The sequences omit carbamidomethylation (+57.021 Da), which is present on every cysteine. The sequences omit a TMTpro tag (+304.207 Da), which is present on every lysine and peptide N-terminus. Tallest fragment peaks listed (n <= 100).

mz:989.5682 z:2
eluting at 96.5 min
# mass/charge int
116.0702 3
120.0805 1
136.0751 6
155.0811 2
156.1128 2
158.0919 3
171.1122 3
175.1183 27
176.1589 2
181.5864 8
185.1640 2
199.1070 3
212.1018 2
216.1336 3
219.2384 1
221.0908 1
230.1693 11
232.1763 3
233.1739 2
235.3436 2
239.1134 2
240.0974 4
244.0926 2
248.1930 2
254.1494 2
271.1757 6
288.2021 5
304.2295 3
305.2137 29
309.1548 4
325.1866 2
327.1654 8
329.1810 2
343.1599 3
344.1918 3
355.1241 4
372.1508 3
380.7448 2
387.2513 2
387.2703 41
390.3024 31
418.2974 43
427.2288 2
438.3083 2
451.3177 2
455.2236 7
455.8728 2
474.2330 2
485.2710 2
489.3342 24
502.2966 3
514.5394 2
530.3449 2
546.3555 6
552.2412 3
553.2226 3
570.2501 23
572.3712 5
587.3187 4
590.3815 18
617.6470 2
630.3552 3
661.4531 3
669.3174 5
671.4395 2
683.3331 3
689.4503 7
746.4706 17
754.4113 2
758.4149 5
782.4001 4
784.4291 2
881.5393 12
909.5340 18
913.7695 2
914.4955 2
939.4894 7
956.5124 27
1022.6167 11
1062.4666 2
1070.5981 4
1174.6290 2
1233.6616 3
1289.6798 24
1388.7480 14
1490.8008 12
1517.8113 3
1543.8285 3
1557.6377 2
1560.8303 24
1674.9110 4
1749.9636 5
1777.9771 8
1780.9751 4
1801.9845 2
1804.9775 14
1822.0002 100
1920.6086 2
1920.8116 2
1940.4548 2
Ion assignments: 175.1183 [y1 +R]; 288.2021 [y2 +L]; 387.2703 [y3 +V]; 502.2966 [y4 +D]; 630.3552 [y5 +Q]; 758.4149 [y6 +Q]; 956.5124 [y8 +PT]; 1289.6798 [y11 +GYL]; 1388.7480 [y12 +V]; 1560.8303 [y14 +AT]; 418.2974 [b1 +I]; 489.3342 [b2 +A]; 590.3815 [b3 +T]; 689.4503 [b4 +V]; 746.4706 [b5 +G]; 909.5340 [b6 +Y]; 1022.6167 [b7 +L]; 158.0919 [y1-17]; 271.1757 [y2-17]; 485.2710 [y4-17]; 939.4894 [y8-17]; 572.3712 [b3-18]; 671.4395 [b4-18]; 390.3024 [a1]; 661.4531 [a4]; 881.5393 [a6]; 171.1122 [internal PT-28]; 199.1070 [internal PT]; 221.0908 [internal GY]; 244.0926 [internal QD]; 309.1548 [internal PTQ-18]; 327.1654 [internal PTQ]; 329.1810 [internal ATVG]; 343.1599 [internal QDV]; 372.1508 [internal QQD]; 455.2236 [internal PTQQ]; 570.2501 [internal PTQQD]; 669.3174 [internal PTQQDV]; 136.0751 [imm. Y]; 305.2137 [intact tag]
Top candidate: IATVGYLPTQQDVLR
Certainty: 99%
Next best: none
Modified residues: only the fixed ones; Calculated monoisotopic mass: 1977.1220 Da; Bond coverage: 13 of 14; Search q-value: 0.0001; Neutral mass: 1977.122 Da; Stretches of unproven order: P8-T9

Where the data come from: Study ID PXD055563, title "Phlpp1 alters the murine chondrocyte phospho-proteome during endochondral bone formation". The specimen is from Mus musculus. Recorded for this sample: material: chondrocytes; extract: total protein (unenriched); fraction: 11. Proteolysis was carried out with trypsin. MS used: Orbitrap Fusion Lumos.